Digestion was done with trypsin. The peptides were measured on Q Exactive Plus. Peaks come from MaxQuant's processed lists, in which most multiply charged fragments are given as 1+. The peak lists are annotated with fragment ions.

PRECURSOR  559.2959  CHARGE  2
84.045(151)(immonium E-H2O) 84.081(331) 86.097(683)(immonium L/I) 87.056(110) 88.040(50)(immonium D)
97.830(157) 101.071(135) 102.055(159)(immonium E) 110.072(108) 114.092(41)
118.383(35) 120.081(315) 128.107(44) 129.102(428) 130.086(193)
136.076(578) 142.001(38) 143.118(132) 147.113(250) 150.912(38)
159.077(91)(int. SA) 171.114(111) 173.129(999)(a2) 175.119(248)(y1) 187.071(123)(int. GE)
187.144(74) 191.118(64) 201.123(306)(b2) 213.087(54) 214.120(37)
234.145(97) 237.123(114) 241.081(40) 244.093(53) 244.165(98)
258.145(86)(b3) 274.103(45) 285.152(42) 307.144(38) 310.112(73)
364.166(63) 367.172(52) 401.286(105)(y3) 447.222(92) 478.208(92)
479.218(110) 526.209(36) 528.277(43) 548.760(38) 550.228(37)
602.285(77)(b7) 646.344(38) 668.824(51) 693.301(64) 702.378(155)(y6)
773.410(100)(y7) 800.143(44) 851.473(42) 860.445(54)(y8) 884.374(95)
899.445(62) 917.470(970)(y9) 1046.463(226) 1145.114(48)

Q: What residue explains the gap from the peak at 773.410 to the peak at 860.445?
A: Observed 87.035, residue mass 87.032, matched to serine (S).

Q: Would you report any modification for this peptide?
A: No, none to report.

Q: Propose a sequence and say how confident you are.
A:
- TVGSAGEDILR | 0.99

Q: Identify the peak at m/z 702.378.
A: The ion at m/z 702.378 is y6, corresponding to the last 6 residues (GEDILR), charge 1+.

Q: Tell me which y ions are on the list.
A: y1, y3, y6, y7, y8 and y9.

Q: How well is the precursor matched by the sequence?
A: The theoretical value, m/z 559.2960, yields a relative error of -0.2 ppm.